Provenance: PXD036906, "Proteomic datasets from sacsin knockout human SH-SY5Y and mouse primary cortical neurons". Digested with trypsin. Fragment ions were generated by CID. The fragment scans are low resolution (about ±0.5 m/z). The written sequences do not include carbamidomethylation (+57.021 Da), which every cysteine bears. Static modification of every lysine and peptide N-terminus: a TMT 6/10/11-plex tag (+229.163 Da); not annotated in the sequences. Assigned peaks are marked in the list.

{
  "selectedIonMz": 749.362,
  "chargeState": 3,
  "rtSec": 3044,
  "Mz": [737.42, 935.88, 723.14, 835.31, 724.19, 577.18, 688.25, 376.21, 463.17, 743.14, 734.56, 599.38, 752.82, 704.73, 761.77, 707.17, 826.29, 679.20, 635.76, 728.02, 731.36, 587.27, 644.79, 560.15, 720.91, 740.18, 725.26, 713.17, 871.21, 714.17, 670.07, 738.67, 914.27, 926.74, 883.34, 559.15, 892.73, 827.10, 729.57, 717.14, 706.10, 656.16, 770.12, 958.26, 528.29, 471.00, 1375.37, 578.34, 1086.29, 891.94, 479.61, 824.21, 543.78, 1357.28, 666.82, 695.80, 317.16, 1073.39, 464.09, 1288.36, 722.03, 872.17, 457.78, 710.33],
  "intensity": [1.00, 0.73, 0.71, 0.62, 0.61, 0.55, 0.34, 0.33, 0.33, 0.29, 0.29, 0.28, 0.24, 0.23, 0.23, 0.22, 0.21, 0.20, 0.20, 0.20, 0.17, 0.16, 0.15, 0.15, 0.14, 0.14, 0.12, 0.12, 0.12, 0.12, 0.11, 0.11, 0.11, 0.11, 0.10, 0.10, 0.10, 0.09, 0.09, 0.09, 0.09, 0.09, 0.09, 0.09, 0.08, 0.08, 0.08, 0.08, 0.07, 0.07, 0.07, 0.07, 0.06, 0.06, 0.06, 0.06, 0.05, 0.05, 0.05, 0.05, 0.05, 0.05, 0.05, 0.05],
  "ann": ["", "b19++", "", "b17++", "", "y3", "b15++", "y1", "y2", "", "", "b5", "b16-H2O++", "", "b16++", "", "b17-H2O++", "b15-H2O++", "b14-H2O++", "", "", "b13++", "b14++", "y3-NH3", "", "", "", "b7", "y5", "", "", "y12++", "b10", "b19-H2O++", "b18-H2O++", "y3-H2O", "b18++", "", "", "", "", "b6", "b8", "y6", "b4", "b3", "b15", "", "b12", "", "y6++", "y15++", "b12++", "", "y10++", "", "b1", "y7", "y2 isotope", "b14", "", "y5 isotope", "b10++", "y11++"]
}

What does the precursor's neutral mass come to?
First m/z − 1.00728, then × 3: 2245.064 Da.

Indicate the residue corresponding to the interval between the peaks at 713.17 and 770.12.
Observed difference: 56.95. Matching residue: glycine (G). Residue mass: 57.02.

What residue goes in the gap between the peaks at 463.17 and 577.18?
Gap: 114.01 | Match: asparagine (N) | Residue mass: 114.04

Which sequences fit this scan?
SGPGAGGGGSGDSDSFFNSK, probability 99%

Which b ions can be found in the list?
b1, b3, b4, b5, b6, b7, b8, b10, b12, b13, b14, b15, b16, b17, b18 and b19.